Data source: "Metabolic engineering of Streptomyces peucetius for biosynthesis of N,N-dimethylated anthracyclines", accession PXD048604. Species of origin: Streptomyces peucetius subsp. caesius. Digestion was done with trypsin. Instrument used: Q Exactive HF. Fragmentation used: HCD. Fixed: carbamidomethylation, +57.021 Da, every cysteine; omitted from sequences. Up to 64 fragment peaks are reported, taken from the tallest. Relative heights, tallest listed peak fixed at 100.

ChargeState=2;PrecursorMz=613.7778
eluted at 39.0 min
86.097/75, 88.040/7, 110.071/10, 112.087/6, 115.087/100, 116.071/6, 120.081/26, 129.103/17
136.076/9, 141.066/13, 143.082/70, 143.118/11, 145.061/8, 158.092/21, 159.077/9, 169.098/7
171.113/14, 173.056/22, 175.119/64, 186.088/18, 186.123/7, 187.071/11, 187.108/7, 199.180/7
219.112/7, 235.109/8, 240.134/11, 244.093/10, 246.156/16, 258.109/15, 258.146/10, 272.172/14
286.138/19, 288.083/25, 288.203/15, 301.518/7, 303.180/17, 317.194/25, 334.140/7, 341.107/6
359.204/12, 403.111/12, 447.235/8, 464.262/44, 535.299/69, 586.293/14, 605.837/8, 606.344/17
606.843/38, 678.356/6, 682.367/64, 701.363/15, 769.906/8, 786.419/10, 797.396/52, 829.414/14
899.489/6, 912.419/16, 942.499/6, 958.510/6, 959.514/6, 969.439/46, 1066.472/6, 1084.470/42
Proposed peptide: AADGDDFAFAAR
P(correct): 0.99
Elemental formula: C53H75N15O19; Error: +3.8 ppm; Backbone bonds with an ion: 10 of 11; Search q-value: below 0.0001; Observed mass: 1225.541 Da
Fragment ions:
- y1, 175.119
- y2, 246.156
- y3, 317.194
- y4, 464.262
- y5, 535.299
- y6, 682.367
- y7, 797.396
- y8, 912.419
- y9, 969.439
- y10, 1084.470
- b2, 143.082
- b3, 258.109
- y1-NH3, 158.092
- y4-NH3, 447.235
- a2, 115.087
- int(AD-CO), 159.077
- int(AD), 187.071
- int(FA), 219.112
- int(ADG), 244.093
- int(DGD), 288.083
- int(DFA), 334.140
- int(DGDD), 403.111
- imm. D, 88.040
- imm. R-NH3, 112.087
- imm. F, 120.081
Looks chimeric with: DGLLQQVDSPR (2+, m/z 614.32): b2 173.056, y2 272.172, b3 286.138, y3 359.204, y6 701.363, y7 829.414, y8 942.499